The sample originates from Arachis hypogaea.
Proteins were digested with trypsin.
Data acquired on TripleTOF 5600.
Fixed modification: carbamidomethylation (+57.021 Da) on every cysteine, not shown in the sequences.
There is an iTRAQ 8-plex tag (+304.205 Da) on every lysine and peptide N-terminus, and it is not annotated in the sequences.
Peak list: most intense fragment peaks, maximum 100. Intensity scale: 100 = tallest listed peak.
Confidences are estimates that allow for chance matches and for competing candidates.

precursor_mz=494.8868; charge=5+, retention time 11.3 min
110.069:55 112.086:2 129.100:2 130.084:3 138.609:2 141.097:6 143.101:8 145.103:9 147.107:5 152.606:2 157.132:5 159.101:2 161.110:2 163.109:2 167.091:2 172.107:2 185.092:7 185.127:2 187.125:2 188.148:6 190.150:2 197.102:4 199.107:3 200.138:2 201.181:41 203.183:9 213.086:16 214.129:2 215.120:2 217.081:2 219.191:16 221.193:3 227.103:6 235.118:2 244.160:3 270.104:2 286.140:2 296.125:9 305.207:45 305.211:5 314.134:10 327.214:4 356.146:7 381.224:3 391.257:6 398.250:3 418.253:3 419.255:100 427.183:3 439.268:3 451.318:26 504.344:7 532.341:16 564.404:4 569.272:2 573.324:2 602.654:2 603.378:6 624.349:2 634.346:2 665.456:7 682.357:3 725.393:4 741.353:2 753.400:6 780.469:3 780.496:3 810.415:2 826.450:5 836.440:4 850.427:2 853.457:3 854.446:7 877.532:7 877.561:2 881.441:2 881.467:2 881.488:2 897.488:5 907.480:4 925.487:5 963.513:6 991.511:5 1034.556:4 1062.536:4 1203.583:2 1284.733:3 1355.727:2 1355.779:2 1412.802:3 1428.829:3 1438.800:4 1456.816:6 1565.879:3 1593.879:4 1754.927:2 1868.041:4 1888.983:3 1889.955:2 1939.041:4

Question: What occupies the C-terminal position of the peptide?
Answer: Lysine, K.

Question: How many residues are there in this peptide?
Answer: Number of residues: 17.

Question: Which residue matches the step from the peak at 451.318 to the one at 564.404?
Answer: Measured gap 113.086 versus residue mass 113.084: a match to leucine or isoleucine (L/I).

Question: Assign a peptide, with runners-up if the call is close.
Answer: NIAIGRPEEATHPDTLK, high

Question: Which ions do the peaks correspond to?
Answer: 110.069 imm(H), 112.086 imm(R-NH3), 157.132 internal IA-CO, 185.092 internal PD-CO, 185.127 internal IA, 199.107 internal PE-CO, 213.086 internal PD, 214.129 internal GR, 217.081 internal DT, 227.103 internal PE, 235.118 internal HP, 296.125 internal PDT-H2O, 305.211 cleaved tag, 314.134 internal PDT, 327.214 internal IGR, 356.146 internal PEE, 391.257 a1, 398.250 internal AIGR, 419.255 b1, 427.183 internal PEEA, 439.268 y5²⁺, 451.318 y1, 504.344 a2, 532.341 b2, 564.404 y2, 602.654 b14³⁺, 603.378 b3, 634.346 b9-NH3²⁺, 665.456 y3, 780.469 y4, 877.532 y5, 1284.733 b9, 1355.779 b10, 1438.800 b11-H2O, 1456.816 b11, 1565.879 a12, 1593.879 b12, 1754.927 y13, 1868.041 y14, 1888.983 b15-H2O, 1889.955 b15-NH3, 1939.041 y15

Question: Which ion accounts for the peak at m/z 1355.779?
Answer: The identity of the m/z 1355.779 peak is b10: the first 10 residues (NIAIGRPEEA), charge 1+.

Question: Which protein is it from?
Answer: Tonoplast intrinsic protein 1 (TIP1, A0A445CQW0), residues 5 to 21; number of other genes with the same peptide: 1.

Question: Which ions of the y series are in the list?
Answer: y1, y2, y3, y4, y5, y13, y14 and y15.